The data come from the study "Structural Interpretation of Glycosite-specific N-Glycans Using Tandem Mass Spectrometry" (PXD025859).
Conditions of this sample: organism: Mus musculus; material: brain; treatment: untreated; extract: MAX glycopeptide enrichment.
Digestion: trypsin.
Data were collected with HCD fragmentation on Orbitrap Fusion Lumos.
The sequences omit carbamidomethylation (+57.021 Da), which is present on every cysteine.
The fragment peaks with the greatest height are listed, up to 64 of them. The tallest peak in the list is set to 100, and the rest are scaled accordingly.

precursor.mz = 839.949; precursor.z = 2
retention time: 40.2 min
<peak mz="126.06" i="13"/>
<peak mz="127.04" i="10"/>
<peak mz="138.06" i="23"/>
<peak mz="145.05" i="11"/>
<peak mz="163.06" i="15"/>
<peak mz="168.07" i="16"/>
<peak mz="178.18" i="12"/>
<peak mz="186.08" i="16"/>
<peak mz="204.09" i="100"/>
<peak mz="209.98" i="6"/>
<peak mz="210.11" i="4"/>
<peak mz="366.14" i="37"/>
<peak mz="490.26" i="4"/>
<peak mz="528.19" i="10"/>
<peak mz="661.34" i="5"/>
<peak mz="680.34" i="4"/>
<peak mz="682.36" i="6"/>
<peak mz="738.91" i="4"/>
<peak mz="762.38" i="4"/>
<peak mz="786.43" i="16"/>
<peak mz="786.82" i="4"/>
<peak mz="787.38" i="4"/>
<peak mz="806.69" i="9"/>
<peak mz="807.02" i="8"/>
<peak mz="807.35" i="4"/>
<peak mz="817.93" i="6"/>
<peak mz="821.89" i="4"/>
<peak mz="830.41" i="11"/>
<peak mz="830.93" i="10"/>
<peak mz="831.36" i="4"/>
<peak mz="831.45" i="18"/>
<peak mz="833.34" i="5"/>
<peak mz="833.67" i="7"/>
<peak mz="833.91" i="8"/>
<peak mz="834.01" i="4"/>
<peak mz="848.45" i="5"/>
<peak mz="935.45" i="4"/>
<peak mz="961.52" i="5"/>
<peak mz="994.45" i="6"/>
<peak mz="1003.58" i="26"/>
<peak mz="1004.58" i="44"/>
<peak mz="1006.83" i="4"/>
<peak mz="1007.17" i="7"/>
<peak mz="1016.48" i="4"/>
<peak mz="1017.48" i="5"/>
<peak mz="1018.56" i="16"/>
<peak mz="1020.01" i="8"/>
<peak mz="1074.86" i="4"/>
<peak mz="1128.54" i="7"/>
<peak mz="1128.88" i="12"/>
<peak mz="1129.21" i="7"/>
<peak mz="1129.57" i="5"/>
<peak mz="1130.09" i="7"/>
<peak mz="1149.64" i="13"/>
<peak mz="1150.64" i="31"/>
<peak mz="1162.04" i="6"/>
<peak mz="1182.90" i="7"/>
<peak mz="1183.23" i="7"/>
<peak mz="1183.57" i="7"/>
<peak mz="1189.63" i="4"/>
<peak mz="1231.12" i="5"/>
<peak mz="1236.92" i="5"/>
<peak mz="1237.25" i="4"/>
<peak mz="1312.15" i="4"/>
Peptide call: TTICGKGLSATVTGGQK
Chance of being right: 0.90
PTMs: only the fixed ones; Cleavages seen: 5 of 16; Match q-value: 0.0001; Precursor neutral mass: 1677.883 Da; Stretches of unproven order: C4-K6, G7-L8, S9-V12, T13-K17
Assignments:
490.26  y5
848.45  y9
1018.56  y11
682.36  y14^2
738.91  y15^2
661.34  b6
831.45  b8
1189.63  b12